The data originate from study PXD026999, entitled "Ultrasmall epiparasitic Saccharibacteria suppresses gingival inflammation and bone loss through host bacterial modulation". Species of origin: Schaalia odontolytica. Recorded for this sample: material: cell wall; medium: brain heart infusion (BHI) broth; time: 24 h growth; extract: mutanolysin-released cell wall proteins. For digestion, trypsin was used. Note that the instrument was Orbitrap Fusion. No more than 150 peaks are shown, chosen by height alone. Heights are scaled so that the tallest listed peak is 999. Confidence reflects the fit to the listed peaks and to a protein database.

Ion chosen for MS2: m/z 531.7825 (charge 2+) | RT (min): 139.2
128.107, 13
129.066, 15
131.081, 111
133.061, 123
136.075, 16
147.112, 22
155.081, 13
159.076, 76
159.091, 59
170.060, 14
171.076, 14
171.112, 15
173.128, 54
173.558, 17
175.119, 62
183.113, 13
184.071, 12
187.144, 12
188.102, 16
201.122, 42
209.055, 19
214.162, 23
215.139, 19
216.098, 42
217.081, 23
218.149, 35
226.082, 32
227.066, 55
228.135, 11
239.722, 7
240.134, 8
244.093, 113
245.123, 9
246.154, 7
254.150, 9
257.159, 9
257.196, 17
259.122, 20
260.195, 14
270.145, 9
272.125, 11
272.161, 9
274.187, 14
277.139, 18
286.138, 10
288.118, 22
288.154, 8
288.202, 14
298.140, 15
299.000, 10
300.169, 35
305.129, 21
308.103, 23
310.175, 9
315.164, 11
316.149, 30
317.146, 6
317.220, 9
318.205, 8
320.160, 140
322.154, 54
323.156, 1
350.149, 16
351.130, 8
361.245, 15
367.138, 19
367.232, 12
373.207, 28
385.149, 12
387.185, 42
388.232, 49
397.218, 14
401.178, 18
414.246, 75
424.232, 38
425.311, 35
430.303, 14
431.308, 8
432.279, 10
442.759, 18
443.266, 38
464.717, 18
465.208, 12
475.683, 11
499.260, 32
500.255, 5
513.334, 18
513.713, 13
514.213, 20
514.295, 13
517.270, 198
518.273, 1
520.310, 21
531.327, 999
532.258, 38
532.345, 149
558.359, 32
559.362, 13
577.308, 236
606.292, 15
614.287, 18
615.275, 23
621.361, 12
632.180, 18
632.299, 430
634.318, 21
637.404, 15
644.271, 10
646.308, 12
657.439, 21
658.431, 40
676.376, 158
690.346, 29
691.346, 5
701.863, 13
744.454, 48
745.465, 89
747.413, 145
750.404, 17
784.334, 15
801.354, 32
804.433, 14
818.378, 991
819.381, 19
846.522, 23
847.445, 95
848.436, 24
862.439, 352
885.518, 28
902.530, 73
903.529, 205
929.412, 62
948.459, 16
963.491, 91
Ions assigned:
mz,ion
136.075,Y immonium
173.128,a2
175.119,y1
183.113,b2-H2O
201.122,b2
240.134,internal-PAA
246.154,y2
286.138,internal-DAV
288.118,internal-TDA
288.154,a3
298.140,b3-H2O
300.169,y3-NH3
316.149,b3
387.185,b4
397.218,y4-NH3
414.246,y4
577.308,y5
676.376,y6
747.413,y7
862.439,y8
963.491,y9
Top candidate: VTDAVYPAAR (confident, 99%)
Modified residues: none
Elemental formula: C47H75N13O15
Matched intensity: 20%
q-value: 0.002
Precursor neutral mass: 1061.550 Da
Order taken from the database: P7-A8